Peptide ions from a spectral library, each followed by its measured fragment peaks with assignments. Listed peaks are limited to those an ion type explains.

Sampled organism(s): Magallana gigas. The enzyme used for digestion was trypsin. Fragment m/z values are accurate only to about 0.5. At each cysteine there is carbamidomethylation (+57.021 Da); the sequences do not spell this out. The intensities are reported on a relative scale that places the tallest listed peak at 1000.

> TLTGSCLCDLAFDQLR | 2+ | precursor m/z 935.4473
828.62,"1000" y14^2
678.46,"658" y5
749.47,"622" y6
1137.58,"416" y9
1121.59,"343" b10
531.25,"327" y4
926.56,"283" prec-H2O^2
862.52,"282" y7
1138.56,"271" y9 13C
977.59,"234" y8
1174.51,"208" b11-H2O
679.43,"208" y5 13C
1250.67,"176" y10
750.57,"175" y6 13C
1122.58,"152" b10 13C
1321.62,"148" b12-H2O
715.40,"137" b7-H2O
1192.57,"125" b11
1251.76,"124" y10 13C
733.50,"121" b7
Confidence: 99%

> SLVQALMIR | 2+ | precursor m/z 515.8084
415.90,"1000" y7^2
731.46,"811" y6
830.49,"558" y7
603.41,"527" y5
419.36,"523" y3
532.35,"445" y4
499.38,"444" b5
612.42,"414" b6
506.77,"312" prec-H2O^2
201.11,"271" b2
288.28,"254" y2
856.52,"245" b8
300.30,"232" b3
743.46,"224" b7
732.46,"221" y6 13C
173.13,"210" a2
175.14,"149" y1
595.40,"145" b6-NH3
604.41,"142" y5 13C
428.33,"135" b4
482.32,"127" b5-NH3
831.51,"121" y7 13C
613.45,"109" b6 13C
594.47,"109" b6-H2O
Confidence: 99%